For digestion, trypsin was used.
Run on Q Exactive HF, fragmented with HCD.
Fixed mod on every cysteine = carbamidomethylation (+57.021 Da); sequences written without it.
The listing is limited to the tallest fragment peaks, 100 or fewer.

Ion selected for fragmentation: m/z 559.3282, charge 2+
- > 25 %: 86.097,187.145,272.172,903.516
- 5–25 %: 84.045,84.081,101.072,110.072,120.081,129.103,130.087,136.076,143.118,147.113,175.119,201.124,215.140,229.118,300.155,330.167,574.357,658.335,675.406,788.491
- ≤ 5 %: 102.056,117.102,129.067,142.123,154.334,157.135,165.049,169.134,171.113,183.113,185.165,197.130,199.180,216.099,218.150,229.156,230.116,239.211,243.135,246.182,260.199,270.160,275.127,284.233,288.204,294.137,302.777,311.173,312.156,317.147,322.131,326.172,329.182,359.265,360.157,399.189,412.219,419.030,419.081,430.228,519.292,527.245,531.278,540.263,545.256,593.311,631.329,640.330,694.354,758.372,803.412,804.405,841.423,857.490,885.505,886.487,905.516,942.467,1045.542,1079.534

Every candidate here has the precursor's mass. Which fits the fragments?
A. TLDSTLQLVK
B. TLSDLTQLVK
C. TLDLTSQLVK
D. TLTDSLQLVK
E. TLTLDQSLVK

C, which is TLDLTSQLVK. Matching b and y ions: 8 for A, 6 for B, 10 for C, 6 for D and 6 for E.

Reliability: high, 99%
Ion assignments: a2 = 187.15, imm. L/I = 86.10, y8 = 903.52, b2 = 215.14, b3 = 330.17, y1 = 147.11, y6 = 675.41, imm. Q = 101.07, y1-H2O = 129.10, y7 = 788.49, internal LD-CO = 201.12, imm. K-NH3 = 84.08, y1-NH3 = 130.09, y5 = 574.36, imm. Q-NH3 = 84.05, internal LD = 229.12, y3 = 359.27, internal SQL = 329.18, b6 = 631.33, y2 = 246.18, internal TSQ = 317.15, internal LTSQ = 430.23, y2-NH3 = 229.16, b3-H2O = 312.16, internal SQ = 216.10, b2-H2O = 197.13, y8-NH3 = 886.49, internal SQL-H2O = 311.17, y8-H2O = 885.51